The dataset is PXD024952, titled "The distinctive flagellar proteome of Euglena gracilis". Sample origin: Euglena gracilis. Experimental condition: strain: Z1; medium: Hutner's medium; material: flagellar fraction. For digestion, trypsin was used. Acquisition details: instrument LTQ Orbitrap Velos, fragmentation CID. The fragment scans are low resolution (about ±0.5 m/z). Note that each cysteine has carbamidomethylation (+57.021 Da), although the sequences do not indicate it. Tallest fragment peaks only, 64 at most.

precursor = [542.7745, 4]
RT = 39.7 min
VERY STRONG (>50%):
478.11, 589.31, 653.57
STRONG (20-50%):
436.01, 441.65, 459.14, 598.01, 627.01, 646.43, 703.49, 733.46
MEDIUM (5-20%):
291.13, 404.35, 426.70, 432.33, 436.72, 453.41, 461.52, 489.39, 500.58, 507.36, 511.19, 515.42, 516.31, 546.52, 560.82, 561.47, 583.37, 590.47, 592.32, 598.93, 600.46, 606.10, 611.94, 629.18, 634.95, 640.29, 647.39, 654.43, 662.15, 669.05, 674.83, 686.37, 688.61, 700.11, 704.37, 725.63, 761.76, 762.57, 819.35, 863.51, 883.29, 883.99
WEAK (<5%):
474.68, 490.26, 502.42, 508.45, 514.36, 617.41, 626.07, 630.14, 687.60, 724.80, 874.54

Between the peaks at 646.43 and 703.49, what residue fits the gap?
The interval measures 57.06 and matches glycine (G), residue mass 57.02.

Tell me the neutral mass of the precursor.
Subtract 1.00728 from the m/z and multiply the result by 4: 2167.069 Da.

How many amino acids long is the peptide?
The peptide has 19 residues.

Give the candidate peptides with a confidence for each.
[+42.0106]-MREIVHIQAGQCGNQIGSK 99%

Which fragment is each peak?
y3: 291.13
y4: 404.35
y8²⁺: 432.33
b3: 459.14
y5-H2O: 514.36
b10²⁺ or b15³⁺: 589.31
b16³⁺: 627.01
y6: 646.43
y6 M+1: 647.39
b11²⁺: 653.57
y7-NH3: 686.37
y7: 703.49
y7 M+1: 704.37
b12²⁺: 733.46
y8: 863.51
b15²⁺: 883.29